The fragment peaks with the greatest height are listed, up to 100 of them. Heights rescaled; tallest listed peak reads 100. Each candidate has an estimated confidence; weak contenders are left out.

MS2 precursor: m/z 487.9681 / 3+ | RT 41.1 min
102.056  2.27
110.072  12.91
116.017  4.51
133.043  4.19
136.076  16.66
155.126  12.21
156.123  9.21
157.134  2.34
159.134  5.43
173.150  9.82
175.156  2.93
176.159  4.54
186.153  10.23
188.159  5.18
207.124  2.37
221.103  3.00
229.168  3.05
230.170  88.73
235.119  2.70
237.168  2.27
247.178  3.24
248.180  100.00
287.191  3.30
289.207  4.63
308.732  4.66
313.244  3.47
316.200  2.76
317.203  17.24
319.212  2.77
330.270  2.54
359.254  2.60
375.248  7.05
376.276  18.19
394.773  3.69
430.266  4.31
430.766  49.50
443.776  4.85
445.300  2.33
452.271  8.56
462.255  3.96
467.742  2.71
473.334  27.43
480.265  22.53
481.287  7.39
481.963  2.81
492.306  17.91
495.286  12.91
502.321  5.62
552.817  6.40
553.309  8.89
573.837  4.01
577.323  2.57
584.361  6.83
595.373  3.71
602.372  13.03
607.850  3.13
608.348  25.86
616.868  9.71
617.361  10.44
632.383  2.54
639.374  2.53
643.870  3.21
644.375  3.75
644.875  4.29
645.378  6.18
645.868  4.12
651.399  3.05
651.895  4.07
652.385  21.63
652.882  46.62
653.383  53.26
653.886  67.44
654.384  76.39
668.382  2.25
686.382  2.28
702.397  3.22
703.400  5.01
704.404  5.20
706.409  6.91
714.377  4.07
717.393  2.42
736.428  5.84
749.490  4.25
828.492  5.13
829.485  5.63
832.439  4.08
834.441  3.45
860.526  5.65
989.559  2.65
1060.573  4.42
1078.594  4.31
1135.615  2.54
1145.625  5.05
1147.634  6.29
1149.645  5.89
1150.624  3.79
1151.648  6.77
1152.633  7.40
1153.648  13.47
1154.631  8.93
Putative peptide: (tmt)-GK(tmt)TDEPK(tmt)
Conf.: probable, 90%
Other possibilities: nothing close
PTMs: a TMT 6/10/11-plex tag on the N-terminus, a TMT 6/10/11-plex tag on K2 and a TMT 6/10/11-plex tag on K7 | Elemental formula: C56[13C]12H115N12[15N]3O19 | Calculated mass: 1460.8807 Da | Mass error: +1.2 ppm | Explained intensity: 22% | Backbone bonds with an ion: 5 of 6 | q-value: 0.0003 | Measured neutral mass: 1460.882 Da
Peak labels:
102.056 → imm. E
230.170 → whole tag
237.168 → y2++
287.191 → b1
359.254 → y1-NH3
376.276 → y1
430.766 → b4++
473.334 → y2
481.963 → prec-H2O+++
495.286 → b5++
584.361 → y3-H2O
602.372 → y3
717.393 → y4
860.526 → b4
989.559 → b5

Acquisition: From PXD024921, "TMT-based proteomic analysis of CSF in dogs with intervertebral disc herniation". Origin (species): Canis lupus familiaris. Sample conditions: material: cerebrospinal fluid; multiplexed groups: intervertebral disc herniation and healthy control, with pooled internal standard. Cleaved with trypsin. What were the spectra measured on? Q Exactive Plus.